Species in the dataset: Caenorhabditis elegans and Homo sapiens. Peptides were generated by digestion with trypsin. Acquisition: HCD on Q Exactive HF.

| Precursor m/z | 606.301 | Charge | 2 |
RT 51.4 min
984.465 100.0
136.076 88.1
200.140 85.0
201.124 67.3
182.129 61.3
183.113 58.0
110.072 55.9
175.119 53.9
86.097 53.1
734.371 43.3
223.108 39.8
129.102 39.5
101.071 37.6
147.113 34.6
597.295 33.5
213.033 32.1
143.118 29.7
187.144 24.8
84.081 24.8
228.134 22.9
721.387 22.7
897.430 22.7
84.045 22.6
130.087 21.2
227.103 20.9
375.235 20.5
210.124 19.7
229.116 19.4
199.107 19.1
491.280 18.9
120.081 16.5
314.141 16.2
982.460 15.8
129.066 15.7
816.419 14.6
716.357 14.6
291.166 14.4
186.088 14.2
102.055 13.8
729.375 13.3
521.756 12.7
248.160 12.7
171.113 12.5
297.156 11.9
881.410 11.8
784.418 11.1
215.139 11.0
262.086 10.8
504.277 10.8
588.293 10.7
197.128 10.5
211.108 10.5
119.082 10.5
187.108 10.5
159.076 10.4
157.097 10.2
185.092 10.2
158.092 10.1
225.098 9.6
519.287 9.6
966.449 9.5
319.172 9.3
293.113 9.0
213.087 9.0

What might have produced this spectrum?
QVSYETESLR
Posterior probability: 99%

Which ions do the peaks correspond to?
* 84.045 = immonium E-H2O
* 86.097 = immonium L/I
* 101.071 = a1
* 102.055 = immonium E
* 136.076 = immonium Y
* 158.092 = y1-NH3
* 175.119 = y1
* 183.113 = internal SL-H2O
* 187.108 = internal VS
* 200.140 = a2
* 201.124 = internal SL
* 210.124 = b2-H2O
* 211.108 = b2-NH3
* 228.134 = b2
* 293.113 = internal YE
* 297.156 = b3-H2O
* 375.235 = y3
* 504.277 = y4
* 597.295 = p-H2O++
* 716.357 = y6-H2O
* 734.371 = y6
* 897.430 = y7
* 966.449 = y8-H2O
* 984.465 = y8